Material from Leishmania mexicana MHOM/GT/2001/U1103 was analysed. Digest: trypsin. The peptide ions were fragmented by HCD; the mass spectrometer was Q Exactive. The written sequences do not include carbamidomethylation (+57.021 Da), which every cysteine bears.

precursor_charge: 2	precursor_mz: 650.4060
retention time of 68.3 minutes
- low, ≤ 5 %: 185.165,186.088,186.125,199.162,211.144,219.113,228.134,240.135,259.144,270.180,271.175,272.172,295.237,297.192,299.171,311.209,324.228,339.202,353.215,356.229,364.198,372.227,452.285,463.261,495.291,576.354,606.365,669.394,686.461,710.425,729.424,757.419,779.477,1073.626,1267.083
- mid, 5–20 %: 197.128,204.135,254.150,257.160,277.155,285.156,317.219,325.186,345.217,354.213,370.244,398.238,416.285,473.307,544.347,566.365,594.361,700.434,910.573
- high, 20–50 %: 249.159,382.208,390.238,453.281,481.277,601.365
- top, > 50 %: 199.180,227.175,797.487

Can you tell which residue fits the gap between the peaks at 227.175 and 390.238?
The gap amounts to 163.063; the matching residue is tyrosine (Y) at residue mass 163.063.

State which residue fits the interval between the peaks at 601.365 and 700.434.
They sit 99.069 apart, and that matches valine (V) (residue mass 99.068).

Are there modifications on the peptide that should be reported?
Negative.

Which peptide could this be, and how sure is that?
LLYIPVGAGVLGK, probability 0.99

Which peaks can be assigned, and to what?
186.088 = internal GAG, 186.125 = y2-H2O, 197.128 = internal PV, 199.180 = a2, 204.135 = y2, 211.144 = internal IP, 227.175 = b2, 228.134 = internal VGA, 249.159 = internal LY-CO, 254.150 = internal PVG, 270.180 = internal GVL, 277.155 = internal LY, 285.156 = internal VGAG, 317.219 = y3, 325.186 = internal PVGA, 372.227 = b3-H2O, 382.208 = internal PVGAG, 390.238 = b3, 416.285 = y4, 473.307 = y5, 481.277 = internal PVGAGV, 544.347 = y6, 601.365 = y7, 700.434 = y8, 797.487 = y9, 910.573 = y10, 1073.626 = y11

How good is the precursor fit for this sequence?
Theoretical m/z = 650.4054, thus error = +1.0 ppm.

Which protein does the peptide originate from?
ATPase alpha subunit (LMXM_05_0510, E9AKF7), residues 209 to 221; it is shared, with other genes numbering 1.